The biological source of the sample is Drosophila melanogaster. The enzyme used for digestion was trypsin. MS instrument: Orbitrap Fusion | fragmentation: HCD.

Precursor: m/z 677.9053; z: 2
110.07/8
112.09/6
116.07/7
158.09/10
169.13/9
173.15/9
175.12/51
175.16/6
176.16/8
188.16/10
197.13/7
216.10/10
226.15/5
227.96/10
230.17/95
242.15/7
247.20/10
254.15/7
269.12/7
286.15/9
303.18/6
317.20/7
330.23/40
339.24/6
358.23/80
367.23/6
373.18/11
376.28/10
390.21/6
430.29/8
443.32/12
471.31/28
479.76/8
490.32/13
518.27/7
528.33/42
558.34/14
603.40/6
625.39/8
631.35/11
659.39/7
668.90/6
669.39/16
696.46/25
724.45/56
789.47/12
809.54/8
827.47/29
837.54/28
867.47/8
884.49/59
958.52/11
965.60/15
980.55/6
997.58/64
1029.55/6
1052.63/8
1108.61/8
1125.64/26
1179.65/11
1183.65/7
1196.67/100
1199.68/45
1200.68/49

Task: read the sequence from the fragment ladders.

Neutral mass 1353.796 Da (precursor m/z 677.9053, 2+).

Starting from water plus a proton (19.018), the y series reads from the C-terminus:
y1 175.12: +156.10 = R
y2 303.18: +128.06 = Q
y3 390.21: +87.03 = S
y4 518.27: +128.06 = Q
y5 631.35: +113.08 = L/I
y7 827.47: +196.12 = tentatively P + V, order unknown
y8 884.49: +57.02 = G
y9 997.58: +113.09 = L/I
End of the y ladder to MH+: 357.22 = Q with the terminal +229.16

b fragments, read from the N-terminus, starting with one proton (1.007):
b1 358.23: +357.22 = Q with the terminal +229.16
b2 471.31: +113.08 = L/I
b3 528.33: +57.02 = G
b4 625.39: +97.06 = P
b5 724.45: +99.06 = V
b6 837.54: +113.09 = L/I
b7 965.60: +128.06 = Q
b8 1052.63: +87.03 = S
Whole peptide (MH+, less water) minus the last b ion: 284.16 = tentatively Q + R, order unknown

The sequence assigned to this spectrum is [TMT6plex]-QLGPVLQSQR, and its computed mass is 1353.793 Da. Note that the steps do not separate L from I.

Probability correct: 99%
Peak identities: 230.17 (whole tag) | 358.23 (b1) | 997.58 (y9) | 884.49 (y8) | 724.45 (b5) | 175.12 (y1) | 528.33 (b3) | 330.23 (a1) | 827.47 (y7) | 471.31 (b2) | 837.54 (b6) | 696.46 (a5) | 669.39 (p-NH3^2+) | 965.60 (b7) | 443.32 (a2) | 631.35 (y5) | 373.18 (y3-NH3) | 216.10 (int(QS)) | 158.09 (y1-NH3) | 169.13 (int(PV-CO)) | 286.15 (y2-NH3) | 867.47 (y8-NH3) | 809.54 (a6) | 625.39 (b4) | 1052.63 (b8) | 242.15 (int(LQ)) | 197.13 (int(PV)) | 254.15 (int(GPV)) | 518.27 (y4) | 112.09 (imm. R-NH3) | 980.55 (y9-NH3) | 390.21 (y3) | 303.18 (y2) | 668.90 (p-H2O^2+) | 367.23 (int(LGPV))